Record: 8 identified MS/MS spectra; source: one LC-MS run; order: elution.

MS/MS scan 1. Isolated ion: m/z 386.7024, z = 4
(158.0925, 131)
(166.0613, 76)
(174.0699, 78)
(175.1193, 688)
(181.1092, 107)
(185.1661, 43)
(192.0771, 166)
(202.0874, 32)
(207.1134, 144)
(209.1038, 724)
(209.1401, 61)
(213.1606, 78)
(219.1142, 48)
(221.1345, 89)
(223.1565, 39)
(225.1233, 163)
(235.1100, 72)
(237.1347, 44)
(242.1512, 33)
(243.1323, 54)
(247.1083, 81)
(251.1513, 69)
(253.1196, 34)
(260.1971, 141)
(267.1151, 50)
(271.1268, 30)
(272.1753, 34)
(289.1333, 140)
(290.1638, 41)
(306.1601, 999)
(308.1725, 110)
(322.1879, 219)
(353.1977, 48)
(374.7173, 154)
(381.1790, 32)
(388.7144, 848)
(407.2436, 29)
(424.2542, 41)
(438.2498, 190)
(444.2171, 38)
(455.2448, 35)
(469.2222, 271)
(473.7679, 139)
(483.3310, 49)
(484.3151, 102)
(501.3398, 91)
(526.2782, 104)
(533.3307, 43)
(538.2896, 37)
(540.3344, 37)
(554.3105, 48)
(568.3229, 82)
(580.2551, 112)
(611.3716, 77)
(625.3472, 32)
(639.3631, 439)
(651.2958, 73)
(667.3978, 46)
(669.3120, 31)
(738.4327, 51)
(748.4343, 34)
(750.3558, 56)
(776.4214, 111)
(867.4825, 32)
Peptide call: AHIFGLHVAEYMR - very strong, 99%
Modifications: none
Observed mass: 1542.780 Da
Residues the ladder does not order: A1-H2, F4-G5
Fragment matches:
  158.0925 y1-NH3
  175.1193 y1
  181.1092 a2
  209.1038 b2
  209.1401 int HV-CO
  223.1565 int HI-CO
  237.1347 int HV
  251.1513 int HI
  289.1333 y2-NH3
  306.1601 y2
  308.1725 int GLH
  322.1879 b3
  388.7144 b7^2
  407.2436 int GLHV
  438.2498 b8^2
  444.2171 y7-H2O^2
  455.2448 int HIFG
  469.2222 y3
  473.7679 b9^2
  526.2782 b5
  538.2896 b10^2
  580.2551 y4-H2O
  611.3716 a6
  639.3631 b6
  651.2958 y5-H2O
  750.3558 y6-H2O
  776.4214 b7

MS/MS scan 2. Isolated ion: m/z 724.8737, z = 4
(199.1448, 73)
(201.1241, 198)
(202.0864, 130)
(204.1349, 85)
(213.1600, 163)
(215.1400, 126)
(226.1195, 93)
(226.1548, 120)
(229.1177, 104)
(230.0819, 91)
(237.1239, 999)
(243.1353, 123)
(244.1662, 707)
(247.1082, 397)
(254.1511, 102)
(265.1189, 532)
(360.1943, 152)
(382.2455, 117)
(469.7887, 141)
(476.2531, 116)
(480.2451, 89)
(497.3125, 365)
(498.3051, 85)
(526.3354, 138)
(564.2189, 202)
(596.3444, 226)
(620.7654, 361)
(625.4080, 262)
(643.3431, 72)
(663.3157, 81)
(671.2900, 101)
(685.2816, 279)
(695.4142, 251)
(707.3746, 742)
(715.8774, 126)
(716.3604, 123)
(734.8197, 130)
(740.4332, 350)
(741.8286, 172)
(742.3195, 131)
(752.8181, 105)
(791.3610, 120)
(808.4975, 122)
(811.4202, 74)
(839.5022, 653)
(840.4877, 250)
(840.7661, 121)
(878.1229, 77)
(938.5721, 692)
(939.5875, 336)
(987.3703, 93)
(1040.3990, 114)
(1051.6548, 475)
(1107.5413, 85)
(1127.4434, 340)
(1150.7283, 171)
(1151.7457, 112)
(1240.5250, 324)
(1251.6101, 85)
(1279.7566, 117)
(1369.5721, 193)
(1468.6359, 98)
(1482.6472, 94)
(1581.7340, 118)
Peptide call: YTISASNAHGNDSADIEVIVVDKPGVPK - strong, 90%
Modifications: none
Observed mass: 2895.466 Da
Residues the ladder does not order: Y1-T2, I3-S4, A5-D15, P24-V26, P27-K28
Fragment matches:
  199.1448 int VV
  201.1241 int IS
  213.1600 int VI
  215.1400 int TI
  226.1548 y2-H2O
  229.1177 int DI
  237.1239 a2
  243.1353 int IE
  244.1662 y2
  247.1082 b2-H2O
  254.1511 int PGV
  265.1189 b2
  360.1943 b3-H2O
  382.2455 y4-H2O
  469.7887 y9^2
  497.3125 y5
  526.3354 y10^2
  625.4080 y6
  740.4332 y7
  752.8181 b15^2
  791.3610 b8-NH3
  811.4202 y24^3
  839.5022 y8
  878.1229 y26^3
  938.5721 y9
  1051.6548 y10
  1150.7283 y11
  1279.7566 y12

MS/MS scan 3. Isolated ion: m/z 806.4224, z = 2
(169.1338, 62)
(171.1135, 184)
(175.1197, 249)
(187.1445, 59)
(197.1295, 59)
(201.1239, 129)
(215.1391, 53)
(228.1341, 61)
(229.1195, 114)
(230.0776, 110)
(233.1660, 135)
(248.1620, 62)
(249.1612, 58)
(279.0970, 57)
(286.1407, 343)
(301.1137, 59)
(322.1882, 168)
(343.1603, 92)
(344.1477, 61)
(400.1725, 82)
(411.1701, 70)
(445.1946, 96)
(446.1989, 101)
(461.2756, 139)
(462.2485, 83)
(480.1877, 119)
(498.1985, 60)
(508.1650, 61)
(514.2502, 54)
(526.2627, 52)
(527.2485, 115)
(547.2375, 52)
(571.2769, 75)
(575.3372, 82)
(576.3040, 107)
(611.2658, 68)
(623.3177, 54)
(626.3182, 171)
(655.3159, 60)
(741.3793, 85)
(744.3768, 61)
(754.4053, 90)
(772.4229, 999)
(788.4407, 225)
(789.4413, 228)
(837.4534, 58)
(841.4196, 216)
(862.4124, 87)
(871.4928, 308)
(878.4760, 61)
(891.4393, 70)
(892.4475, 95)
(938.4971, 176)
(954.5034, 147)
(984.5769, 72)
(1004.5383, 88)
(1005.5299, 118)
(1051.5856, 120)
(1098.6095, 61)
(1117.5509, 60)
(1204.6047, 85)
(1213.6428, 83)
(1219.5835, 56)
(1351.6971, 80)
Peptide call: FIDNAITTIGYEVR - strong, 90%
Modifications: none
Observed mass: 1610.830 Da
Residues the ladder does not order: F1-I2, D3-A5, T8-I9, G10-V13
Fragment matches:
  175.1197 y1
  233.1660 a2
  623.3177 y5
  837.4534 y7
  938.4971 y8
  1051.5856 y9
  1351.6971 y12

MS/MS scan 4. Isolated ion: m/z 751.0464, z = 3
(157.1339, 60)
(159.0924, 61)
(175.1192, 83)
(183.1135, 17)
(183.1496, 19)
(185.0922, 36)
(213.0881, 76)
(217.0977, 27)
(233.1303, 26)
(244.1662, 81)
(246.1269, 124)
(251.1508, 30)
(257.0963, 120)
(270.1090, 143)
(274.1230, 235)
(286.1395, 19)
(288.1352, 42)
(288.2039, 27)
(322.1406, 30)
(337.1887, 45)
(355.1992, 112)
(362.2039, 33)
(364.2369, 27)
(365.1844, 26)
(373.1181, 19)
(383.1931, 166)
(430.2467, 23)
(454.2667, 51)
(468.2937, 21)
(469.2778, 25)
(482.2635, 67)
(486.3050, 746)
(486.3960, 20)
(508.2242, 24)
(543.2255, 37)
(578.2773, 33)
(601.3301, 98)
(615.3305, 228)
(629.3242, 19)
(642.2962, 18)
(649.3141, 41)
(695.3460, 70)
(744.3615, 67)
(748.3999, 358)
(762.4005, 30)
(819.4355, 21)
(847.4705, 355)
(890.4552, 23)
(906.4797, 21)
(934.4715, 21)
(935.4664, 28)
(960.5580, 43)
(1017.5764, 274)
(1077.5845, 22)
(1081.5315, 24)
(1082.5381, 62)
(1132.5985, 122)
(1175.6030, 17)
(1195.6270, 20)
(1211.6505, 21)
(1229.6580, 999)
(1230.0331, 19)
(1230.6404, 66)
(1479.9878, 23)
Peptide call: IHLLPSMNPDGWQLATDTGGK - strong, 90%
Modifications: none
Observed mass: 2250.117 Da
Residues the ladder does not order: I1-H2, L4-N8, P9-G11, T16-D17, T18-K21
Fragment matches:
  159.0924 imm W
  251.1508 b2
  362.2039 y4
  364.2369 b3
  578.2773 y6
  649.3141 y7
  762.4005 y8
  890.4552 y9
  906.4797 b8
  1175.6030 b11
Likely co-fragmented peptide: LC(cam)PDGLVFDPTIR, 2+, precursor 751.89. Ions: y1 175.1192, b2 274.1230, y2 288.2039, y4 486.3050, b5 543.2255, y5 601.3301, y6 748.3999, y7 847.4705, y8 960.5580, y9 1017.5764, y10 1132.5985, y11 1229.6580

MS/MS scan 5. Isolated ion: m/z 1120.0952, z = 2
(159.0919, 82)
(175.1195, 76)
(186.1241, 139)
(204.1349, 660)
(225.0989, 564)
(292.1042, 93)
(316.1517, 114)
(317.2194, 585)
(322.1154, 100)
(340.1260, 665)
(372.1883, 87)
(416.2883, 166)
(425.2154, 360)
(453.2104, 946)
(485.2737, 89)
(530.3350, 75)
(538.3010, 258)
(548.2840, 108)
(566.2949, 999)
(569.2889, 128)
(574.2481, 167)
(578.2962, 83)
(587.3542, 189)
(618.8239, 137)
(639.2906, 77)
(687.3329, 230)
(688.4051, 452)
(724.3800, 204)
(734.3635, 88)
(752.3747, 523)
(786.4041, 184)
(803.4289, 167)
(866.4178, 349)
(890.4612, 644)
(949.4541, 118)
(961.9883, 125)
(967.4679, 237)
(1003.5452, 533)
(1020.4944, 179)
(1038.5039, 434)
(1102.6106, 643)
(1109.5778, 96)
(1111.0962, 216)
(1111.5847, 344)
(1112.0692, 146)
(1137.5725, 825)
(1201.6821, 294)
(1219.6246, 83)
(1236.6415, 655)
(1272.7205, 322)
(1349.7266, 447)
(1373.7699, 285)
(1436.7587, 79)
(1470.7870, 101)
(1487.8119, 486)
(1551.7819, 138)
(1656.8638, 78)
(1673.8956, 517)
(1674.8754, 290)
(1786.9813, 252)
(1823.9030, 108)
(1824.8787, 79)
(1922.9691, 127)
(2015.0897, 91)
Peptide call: HSDILWNTAVVISDTGNVIGK - very strong, 99%
Modifications: none
Observed mass: 2238.176 Da
Residues the ladder does not order: H1-S2, G20-K21
Fragment matches:
  159.0919 imm W
  186.1241 y2-H2O
  204.1349 y2
  225.0989 b2
  316.1517 int SDI
  317.2194 y3
  322.1154 b3-H2O
  340.1260 b3
  372.1883 int TGNV
  416.2883 y4
  425.2154 a4
  453.2104 b4
  530.3350 y5
  538.3010 a5
  548.2840 b5-H2O
  566.2949 b5
  569.2889 b10^2
  587.3542 y6
  618.8239 b11^2
  688.4051 y7
  724.3800 a6
  734.3635 b6-H2O
  752.3747 b6
  786.4041 y8-NH3
  803.4289 y8
  866.4178 b7
  890.4612 y9
  949.4541 b8-H2O
  961.9883 b18^2
  967.4679 b8
  1003.5452 y10
  1020.4944 b9-H2O
  1038.5039 b9
  1102.6106 y11
  1109.5778 a10
  1111.0962 parent-H2O^2
  1111.5847 parent-NH3^2
  1137.5725 b10
  1201.6821 y12
  1219.6246 b11-NH3
  1236.6415 b11
  1272.7205 y13
  1349.7266 b12
  1373.7699 y14
  1436.7587 b13
  1470.7870 y15-NH3
  1487.8119 y15
  1551.7819 b14
  1656.8638 y16-NH3
  1673.8956 y16
  1786.9813 y17
  1823.9030 b17
  1922.9691 b18
  2015.0897 y19

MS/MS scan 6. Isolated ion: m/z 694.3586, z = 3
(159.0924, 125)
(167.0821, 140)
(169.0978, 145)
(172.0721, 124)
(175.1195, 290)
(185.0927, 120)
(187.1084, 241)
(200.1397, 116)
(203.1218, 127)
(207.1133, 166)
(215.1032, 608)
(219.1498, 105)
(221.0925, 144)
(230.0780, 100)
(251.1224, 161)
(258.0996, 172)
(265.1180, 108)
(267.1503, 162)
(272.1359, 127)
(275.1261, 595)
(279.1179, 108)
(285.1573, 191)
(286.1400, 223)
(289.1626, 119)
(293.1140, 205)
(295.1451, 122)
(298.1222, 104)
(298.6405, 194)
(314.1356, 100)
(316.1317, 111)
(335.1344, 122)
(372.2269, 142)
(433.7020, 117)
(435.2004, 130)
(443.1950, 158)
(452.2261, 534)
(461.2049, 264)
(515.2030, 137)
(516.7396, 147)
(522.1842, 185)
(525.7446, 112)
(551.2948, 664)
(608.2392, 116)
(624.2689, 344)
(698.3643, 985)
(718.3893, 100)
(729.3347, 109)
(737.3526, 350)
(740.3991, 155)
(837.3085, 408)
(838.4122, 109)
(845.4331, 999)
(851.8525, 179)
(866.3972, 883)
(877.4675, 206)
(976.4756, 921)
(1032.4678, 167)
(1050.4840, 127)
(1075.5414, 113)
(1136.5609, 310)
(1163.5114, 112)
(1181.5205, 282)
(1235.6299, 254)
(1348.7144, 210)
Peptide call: VDAYGNILVC(cam)VHGFEFLK - strong, 90%
Modifications: carbamidomethylation on C10
Observed mass: 2080.054 Da
Residues the ladder does not order: V1-D2, Y4-I7, C10-V11, G13-K18
Fragment matches:
  187.1084 a2
  215.1032 b2
  286.1400 b3
  740.3991 y6
  877.4675 y7
  1136.5609 y9
  1235.6299 y10
  1348.7144 y11

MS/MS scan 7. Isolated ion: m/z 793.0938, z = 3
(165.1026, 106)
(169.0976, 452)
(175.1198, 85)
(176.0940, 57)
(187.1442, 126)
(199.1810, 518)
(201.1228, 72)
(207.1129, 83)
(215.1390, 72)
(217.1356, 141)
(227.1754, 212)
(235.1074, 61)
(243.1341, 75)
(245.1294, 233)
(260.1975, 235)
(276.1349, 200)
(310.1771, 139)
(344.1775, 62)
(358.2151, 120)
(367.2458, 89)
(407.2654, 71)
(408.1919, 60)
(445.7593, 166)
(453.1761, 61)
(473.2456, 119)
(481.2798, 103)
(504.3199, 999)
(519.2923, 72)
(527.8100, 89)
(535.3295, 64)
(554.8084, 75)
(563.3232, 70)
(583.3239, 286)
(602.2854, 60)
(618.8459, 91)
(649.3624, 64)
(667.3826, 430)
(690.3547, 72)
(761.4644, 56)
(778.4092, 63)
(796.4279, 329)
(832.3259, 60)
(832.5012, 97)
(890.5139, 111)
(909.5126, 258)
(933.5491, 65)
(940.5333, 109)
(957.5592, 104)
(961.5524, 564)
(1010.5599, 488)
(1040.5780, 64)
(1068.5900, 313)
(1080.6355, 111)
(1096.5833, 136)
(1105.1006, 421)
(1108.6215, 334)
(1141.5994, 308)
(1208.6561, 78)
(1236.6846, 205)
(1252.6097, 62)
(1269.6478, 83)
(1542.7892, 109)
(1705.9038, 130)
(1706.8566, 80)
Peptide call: APPIRPTVEFQMTLEYPFLK - very strong, 99%
Modifications: none
Observed mass: 2376.260 Da
Residues the ladder does not order: A1-P2, P3-R5, P6-V8, L19-K20
Fragment matches:
  169.0976 b2
  187.1442 int TL-CO
  201.1228 int TV
  215.1390 int TL
  217.1356 int PF-CO
  243.1341 int LE
  245.1294 int PF
  260.1975 y2
  276.1349 int FQ
  358.2151 b7-H2O^2
  367.2458 int PIR
  407.2654 y3
  408.1919 int YPF
  481.2798 b9^2
  504.3199 y4
  535.3295 b5
  554.8084 b10^2
  618.8459 b11^2
  667.3826 y5
  778.4092 y6-H2O
  796.4279 y6
  832.5012 b8
  909.5126 y7
  933.5491 a9
  961.5524 b9
  1010.5599 y8
  1096.5833 y18-NH3^2
  1105.1006 y18^2
  1108.6215 b10
  1141.5994 y9
  1236.6846 b11
  1269.6478 y10

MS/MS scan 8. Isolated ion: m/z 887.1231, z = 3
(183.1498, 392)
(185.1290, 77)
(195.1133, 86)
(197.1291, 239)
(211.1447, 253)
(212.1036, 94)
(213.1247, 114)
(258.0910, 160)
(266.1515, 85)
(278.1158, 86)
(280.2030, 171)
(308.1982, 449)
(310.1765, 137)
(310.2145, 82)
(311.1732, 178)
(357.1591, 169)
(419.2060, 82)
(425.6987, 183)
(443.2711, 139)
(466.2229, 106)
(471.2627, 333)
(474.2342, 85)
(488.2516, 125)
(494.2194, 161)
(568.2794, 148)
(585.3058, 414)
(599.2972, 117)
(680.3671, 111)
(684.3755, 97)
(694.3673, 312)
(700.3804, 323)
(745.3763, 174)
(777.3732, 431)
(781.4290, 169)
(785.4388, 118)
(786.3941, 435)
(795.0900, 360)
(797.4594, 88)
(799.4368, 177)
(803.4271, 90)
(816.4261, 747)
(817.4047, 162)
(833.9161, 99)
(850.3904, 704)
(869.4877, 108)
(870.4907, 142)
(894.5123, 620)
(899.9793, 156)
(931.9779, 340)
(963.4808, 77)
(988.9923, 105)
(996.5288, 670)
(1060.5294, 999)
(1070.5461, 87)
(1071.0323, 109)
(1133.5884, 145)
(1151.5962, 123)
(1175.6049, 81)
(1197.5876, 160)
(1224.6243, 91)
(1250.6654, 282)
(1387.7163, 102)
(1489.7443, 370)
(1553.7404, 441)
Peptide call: (ac)-AVPPIYNPVIPC(cam)VHPIPGGM(ox)YPGR - strong, 90%
Modifications: acetylation on the N-terminus, carbamidomethylation on C12 and oxidation on M20
Observed mass: 2658.347 Da
Residues the ladder does not order: A1-V2, P4-Y6, P8-V9, P11-V13, P17-R24
Fragment matches:
  185.1290 a2
  195.1133 b2-H2O
  212.1036 int PGG
  213.1247 b2
  308.1982 int PPI
  310.1765 b3
  310.2145 int PVI
  311.1732 int NPV
  357.1591 int PC(cam)V
  425.6987 y8^2
  471.2627 int PPIY
  474.2342 int YNPV
  488.2516 int PIYN
  494.2194 int PC(cam)VH
  585.3058 int PPIYN
  599.2972 y11^2
  684.3755 int PIYNPV
  745.3763 y14-CH4SO^2
  777.3732 y14^2
  786.3941 y8-CH4SO
  833.9161 y15^2
  850.3904 y8
  899.9793 y17-CH4SO^2
  931.9779 y17^2
  963.4808 y9
  988.9923 y18^2
  996.5288 y10-CH4SO
  1060.5294 y10
  1133.5884 y11-CH4SO
  1175.6049 y21^2
  1197.5876 y11
  1489.7443 y14-CH4SO
  1553.7404 y14

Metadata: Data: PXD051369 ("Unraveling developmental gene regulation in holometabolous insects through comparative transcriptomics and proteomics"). Taxon: Bombyx mori. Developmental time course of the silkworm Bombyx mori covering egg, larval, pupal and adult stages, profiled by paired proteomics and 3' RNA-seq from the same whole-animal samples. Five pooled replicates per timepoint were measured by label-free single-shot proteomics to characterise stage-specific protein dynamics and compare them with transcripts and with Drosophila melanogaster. Conditions of this sample: material: whole animal; time: pupa, day 3 post-pupation; stage: pupa. Proteins were cut into peptides with trypsin. Recorded with HCD fragmentation (instrument: Orbitrap Exploris 480).